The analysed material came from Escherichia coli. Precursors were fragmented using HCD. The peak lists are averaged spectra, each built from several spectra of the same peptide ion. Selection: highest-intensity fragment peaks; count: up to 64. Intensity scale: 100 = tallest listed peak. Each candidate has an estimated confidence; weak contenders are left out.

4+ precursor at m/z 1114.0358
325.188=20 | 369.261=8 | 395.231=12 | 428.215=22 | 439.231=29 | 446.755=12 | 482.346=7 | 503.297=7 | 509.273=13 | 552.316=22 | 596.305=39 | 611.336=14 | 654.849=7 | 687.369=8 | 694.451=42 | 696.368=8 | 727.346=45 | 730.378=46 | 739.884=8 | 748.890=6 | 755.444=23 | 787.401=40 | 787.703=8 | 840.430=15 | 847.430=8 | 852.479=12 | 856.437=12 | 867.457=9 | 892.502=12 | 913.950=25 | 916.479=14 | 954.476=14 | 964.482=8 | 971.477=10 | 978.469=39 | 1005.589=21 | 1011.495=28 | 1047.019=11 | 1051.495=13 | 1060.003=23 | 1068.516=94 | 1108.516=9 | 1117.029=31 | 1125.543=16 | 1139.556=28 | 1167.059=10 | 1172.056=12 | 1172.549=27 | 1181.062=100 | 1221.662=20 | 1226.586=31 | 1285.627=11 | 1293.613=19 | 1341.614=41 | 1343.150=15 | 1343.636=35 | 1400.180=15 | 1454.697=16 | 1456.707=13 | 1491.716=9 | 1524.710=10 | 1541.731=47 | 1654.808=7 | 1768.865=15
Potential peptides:
  RVILTGDHITDSTSSQDEYNQPQVNISLDSAGGNIMSNFTK - 99%
Modified residues: none
Elemental formula: C187H298N54O70S
Monoisotopic mass: 4452.1140 Da
Share of listed intensity explained: 82%
Backbone bonds with an ion: 30 of 40
Protein match: Protein translocase subunit SecD (secD, P0AG90)
Protein positions: 318-358
Protein's organism: Escherichia coli
Residues the ladder does not order: R1-I3, T5-D7, T10-D11, T13-S14, S15-Q16, P22-Q23, F39-K41
Annotation: {"325.188": "int PQV", "369.261": "b3", "395.231": "y3", "439.231": "int PQVN", "446.755": "b8^2+", "482.346": "b4", "503.297": "b9^2+", "509.273": "y4", "552.316": "int PQVNI", "596.305": "y5", "611.336": "b11^2+", "654.849": "b12^2+", "696.368": "b13-H2O^2+", "727.346": "y6", "739.884": "b14-H2O^2+", "748.890": "b14^2+", "755.444": "b7", "787.703": "b21^3+", "840.430": "y7", "847.430": "b16-H2O^2+", "856.437": "b16^2+", "892.502": "b8", "913.950": "b17^2+", "954.476": "y8", "971.477": "b26^3+", "978.469": "b18^2+", "1005.589": "b9", "1011.495": "y9", "1047.019": "y20^2+", "1051.495": "y10-NH3", "1060.003": "b19^2+", "1068.516": "y10", "1108.516": "b20-NH3^2+", "1117.029": "b20^2+", "1139.556": "y11", "1172.056": "b21-H2O^2+", "1172.549": "b21-NH3^2+", "1181.062": "b21^2+", "1221.662": "b11", "1226.586": "y12", "1293.613": "b23^2+", "1341.614": "y13", "1343.150": "b24^2+", "1343.636": "b24^2+ isotope", "1400.180": "b25^2+", "1454.697": "y14", "1456.707": "b26^2+", "1491.716": "b27-NH3^2+", "1524.710": "y15-NH3", "1541.731": "y15", "1654.808": "y16", "1768.865": "y17"}